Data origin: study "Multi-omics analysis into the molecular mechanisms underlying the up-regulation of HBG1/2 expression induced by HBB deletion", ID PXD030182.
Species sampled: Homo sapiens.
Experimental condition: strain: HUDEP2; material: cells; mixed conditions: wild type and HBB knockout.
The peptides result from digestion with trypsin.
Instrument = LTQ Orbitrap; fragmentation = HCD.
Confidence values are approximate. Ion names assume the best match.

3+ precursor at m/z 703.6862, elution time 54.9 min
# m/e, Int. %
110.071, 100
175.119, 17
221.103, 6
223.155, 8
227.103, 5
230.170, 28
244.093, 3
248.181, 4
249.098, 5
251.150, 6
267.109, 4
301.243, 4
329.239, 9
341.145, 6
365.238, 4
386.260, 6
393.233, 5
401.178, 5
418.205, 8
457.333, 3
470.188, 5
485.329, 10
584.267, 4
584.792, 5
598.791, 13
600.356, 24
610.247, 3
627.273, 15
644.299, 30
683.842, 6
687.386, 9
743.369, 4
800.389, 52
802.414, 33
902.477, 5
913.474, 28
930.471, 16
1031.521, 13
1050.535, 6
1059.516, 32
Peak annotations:
ion	m/z
imm H	110.071
y7	800.389
b6	802.414
b8	1059.516
y5	644.299
y8	913.474
tag ion	230.170
b4	600.356
y1	175.119
b7	930.471
y5-17	627.273
b9^2	598.791
a8	1031.521
b3	485.329
b1	329.239
b5	687.386
y3	418.205
int. HL-28	223.155
b2	386.260
y9	1050.535
int. PEN	341.145
int. HL	251.150
b11^2	683.842
a7	902.477
int. PE	227.103
int. EH-18	249.098
y3-17	401.178
int. PENE	470.188
y6	743.369
int. EH	267.109
a1	301.243
int. DQ	244.093
a3	457.333
Rank 1: [TMT6plex]-VGVDSDQEHLGVPENER
How sure: very high, 99%
Chemical formula: C85[13C]4H142N25[15N]O33 | Precursor error: +1.4 ppm | Explained intensity: 94% | Bonds covered: 14 of 16 | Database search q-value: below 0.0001 | Protein: Sodium/hydrogen exchanger 6 (SLC9A6, Q92581) | Position in protein: 540-556 | Taxon: Homo sapiens | Residues the ladder does not order: P13-E14, N15-E16